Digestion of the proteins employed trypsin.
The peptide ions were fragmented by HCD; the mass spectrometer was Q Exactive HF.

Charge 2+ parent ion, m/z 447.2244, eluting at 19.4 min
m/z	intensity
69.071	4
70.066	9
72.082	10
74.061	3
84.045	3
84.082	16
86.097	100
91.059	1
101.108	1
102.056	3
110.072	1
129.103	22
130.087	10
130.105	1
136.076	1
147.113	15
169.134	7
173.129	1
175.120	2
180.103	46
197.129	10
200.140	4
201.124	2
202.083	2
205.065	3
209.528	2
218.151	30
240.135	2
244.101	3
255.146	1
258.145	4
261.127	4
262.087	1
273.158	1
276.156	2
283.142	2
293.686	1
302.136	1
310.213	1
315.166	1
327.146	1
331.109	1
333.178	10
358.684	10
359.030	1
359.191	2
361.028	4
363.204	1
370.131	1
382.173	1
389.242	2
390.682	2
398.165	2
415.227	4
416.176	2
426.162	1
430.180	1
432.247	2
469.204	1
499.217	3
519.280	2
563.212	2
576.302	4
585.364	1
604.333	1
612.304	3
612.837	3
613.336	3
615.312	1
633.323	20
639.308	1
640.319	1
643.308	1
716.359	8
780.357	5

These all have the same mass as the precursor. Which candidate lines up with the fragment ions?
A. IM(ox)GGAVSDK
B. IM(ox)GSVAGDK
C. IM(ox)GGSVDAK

Answer: C, IM(ox)GGSVDAK.

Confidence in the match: 0.99
Peak assignments: 147.113 is y1 | 218.151 is y2 | 333.178 is y3 | 432.247 is y4 | 519.280 is y5 | 576.302 is y6 | 633.323 is y7 | 780.357 is y8 | 390.682 is y8^2 | 261.127 is b2 | 129.103 is y1-H2O | 130.087 is y1-NH3 | 200.140 is y2-H2O | 201.124 is y2-NH3 | 315.166 is y3-H2O | 615.312 is y7-H2O | 716.359 is y8-CH4SO | 358.684 is y8-CH4SO^2 | 382.173 is y8-NH3^2 | 197.129 is b2-CH4SO | 612.304 is b7-CH4SO | 415.227 is p-CH4SO^2 | 202.083 is int. GGS | 205.065 is int. M(ox)G | 262.087 is int. M(ox)GG | 302.136 is int. SVD | 72.082 is imm. V | 84.082 is imm. K-NH3 | 86.097 is imm. L/I | 101.108 is imm. K | 130.105 is y1-H2O isotope